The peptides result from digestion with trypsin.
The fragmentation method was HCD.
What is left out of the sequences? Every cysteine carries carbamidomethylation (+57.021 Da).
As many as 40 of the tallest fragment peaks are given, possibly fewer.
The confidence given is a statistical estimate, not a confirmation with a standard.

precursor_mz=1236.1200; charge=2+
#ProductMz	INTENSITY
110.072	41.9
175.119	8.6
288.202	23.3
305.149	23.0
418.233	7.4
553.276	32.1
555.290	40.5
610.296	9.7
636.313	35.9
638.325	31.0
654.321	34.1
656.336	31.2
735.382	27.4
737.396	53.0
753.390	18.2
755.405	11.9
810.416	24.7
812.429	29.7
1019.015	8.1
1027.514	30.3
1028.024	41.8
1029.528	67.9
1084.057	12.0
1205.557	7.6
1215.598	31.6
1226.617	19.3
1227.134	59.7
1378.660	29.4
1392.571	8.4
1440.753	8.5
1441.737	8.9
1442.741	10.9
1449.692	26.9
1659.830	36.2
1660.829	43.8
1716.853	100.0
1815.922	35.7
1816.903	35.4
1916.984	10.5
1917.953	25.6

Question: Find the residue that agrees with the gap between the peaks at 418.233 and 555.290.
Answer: Measured gap 137.057 versus residue mass 137.059: a match to histidine (H).

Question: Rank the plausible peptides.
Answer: (ac)-YVIHTVGPIAYGEPSASQAAELR
Certainty: 90%

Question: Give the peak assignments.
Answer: 110.072 is H immonium; 175.119 is y1; 288.202 is y2; 305.149 is b2; 418.233 is b3; 555.290 is b4; 638.325 is b5-18; 656.336 is b5; 737.396 is b6-18; 755.405 is b6; 812.429 is b7; 1019.015 is b20-18(2+); 1027.514 is y20(2+); 1028.024 is y20(2+) iso1; 1029.528 is y10; 1084.057 is y21(2+); 1215.598 is y12; 1227.134 is prec-18(2+); 1378.660 is y13; 1442.741 is b13; 1449.692 is y14; 1659.830 is y16; 1660.829 is y16 iso1; 1716.853 is y17; 1815.922 is y18; 1916.984 is y19

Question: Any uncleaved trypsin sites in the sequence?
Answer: None present.

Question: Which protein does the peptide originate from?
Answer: ADP-ribose glycohydrolase MACROD1 (MACROD1, Q9BQ69), residues 222 to 244.

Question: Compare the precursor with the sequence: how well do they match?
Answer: Calculated m/z 1236.1319 implies an error of -9.6 ppm.